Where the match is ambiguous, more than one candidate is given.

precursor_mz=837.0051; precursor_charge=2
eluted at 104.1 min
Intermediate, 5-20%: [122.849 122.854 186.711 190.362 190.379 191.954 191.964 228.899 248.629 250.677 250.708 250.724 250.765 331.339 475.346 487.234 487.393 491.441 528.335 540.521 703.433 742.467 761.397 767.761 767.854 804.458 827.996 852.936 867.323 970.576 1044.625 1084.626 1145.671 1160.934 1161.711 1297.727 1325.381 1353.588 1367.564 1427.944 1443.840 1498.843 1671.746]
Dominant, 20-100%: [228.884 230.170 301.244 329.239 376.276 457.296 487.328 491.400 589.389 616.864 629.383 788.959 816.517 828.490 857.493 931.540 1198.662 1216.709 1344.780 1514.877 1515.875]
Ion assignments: cleaved tag = 230.170, a1 = 301.244, b1 = 329.239, y1 = 376.276, b2 = 457.296, y2 = 475.346, b3 = 528.335, y3 = 589.389, b4 = 629.383, y4 = 703.433, b5 = 742.467, y5 = 816.517, precursor-H2O^2 = 827.996, precursor-NH3^2 = 828.490, b6 = 857.493, y6 = 931.540, b7 = 970.576, y7 = 1044.625, b8 = 1084.626, y8 = 1145.671, b9 = 1198.662, y9 = 1216.709, b10 = 1297.727, y10 = 1344.780
Call: (tmt)-VQATLDLNNVK(tmt) - 0.99
Modifications: a TMT 6/10/11-plex tag on the N-terminus and a TMT 6/10/11-plex tag on K11
Elemental formula: C68[13C]8H131N17[15N]2O22
Calculated monoisotopic mass: 1671.9925 Da
Precursor error: +1.9 ppm
Bonds covered: 10 of 10
Measured neutral mass: 1671.996 Da
Order not fixed by the main ion series: none

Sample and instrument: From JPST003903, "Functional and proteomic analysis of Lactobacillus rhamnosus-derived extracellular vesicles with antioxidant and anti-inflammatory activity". The material is from Lacticaseibacillus rhamnosus. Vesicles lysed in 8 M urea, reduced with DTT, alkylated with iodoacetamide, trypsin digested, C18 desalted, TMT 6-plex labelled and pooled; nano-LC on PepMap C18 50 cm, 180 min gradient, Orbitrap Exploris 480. Sample conditions: strain: BS-Pro-8 (KCTC 15876BP); material: bacterial vesicles (extracellular vesicles and cell-derived vesicles, pooled); method: TMT 6-plex, nano-LC C18, Orbitrap Exploris 480; tmt channels: extracellular vesicles and cell-derived vesicles. The enzyme used for digestion was trypsin. Precursor fragmentation: HCD.